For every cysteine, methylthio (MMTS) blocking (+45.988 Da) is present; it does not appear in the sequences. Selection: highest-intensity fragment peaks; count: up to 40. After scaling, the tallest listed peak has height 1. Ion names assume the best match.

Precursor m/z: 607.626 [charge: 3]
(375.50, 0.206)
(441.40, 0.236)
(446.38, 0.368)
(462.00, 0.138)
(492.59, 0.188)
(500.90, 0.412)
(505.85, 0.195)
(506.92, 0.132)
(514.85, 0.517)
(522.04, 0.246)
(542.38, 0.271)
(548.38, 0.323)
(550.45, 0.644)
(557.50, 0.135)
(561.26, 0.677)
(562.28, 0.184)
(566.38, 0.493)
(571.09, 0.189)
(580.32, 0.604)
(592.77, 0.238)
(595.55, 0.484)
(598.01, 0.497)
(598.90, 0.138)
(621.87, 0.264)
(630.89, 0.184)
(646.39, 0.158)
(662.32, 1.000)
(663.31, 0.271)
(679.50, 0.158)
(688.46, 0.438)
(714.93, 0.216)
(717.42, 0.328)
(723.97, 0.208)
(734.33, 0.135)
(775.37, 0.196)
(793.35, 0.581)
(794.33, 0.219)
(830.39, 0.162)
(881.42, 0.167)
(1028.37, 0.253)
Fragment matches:
- 662.32: y6+
- 561.26: y5+
- 580.32: b9++
- 793.35: y7+
- 514.85: b8++
- 688.46: b11++
- 446.38: y4+
- 663.31: y6+ isotope
- 621.87: b10-H2O++
- 1028.37: b8+
- 441.40: b7++
- 794.33: y7+ isotope
- 723.97: b12++
- 505.85: b8-H2O++
- 562.28: y5+ isotope
- 630.89: b10++
- 881.42: b7+
- 679.50: b11-H2O++
- 734.33: b6+
What it could be:
* [Gln->pyro-Glu]-QKHLEDFFMTDAISR, 99%
Mods: cyclisation to pyroglutamate on the N-terminus | Formula: C81H121N21O25S | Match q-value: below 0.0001 | Protein: NADH-ubiquinone oxidoreductase 75 kDa subunit, mitochondrial (BEMITA_LOCUS10417, A0A9P0AHB5) | Protein positions: 691-705 | Taxon: Bemisia tabaci | Precursor neutral mass: 1819.856 Da | Stretches of unproven order: Q1-D6, I13-R15

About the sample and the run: The sample is from Bemisia tabaci. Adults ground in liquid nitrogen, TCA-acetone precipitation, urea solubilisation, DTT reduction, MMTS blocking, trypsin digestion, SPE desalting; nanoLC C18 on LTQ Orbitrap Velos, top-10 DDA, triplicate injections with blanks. Sample conditions: material: whole adult insects; medium: cotton seedlings. Protein cleavage by trypsin. Recorded on LTQ Orbitrap Velos. The fragment scans are low resolution (about ±0.5 m/z).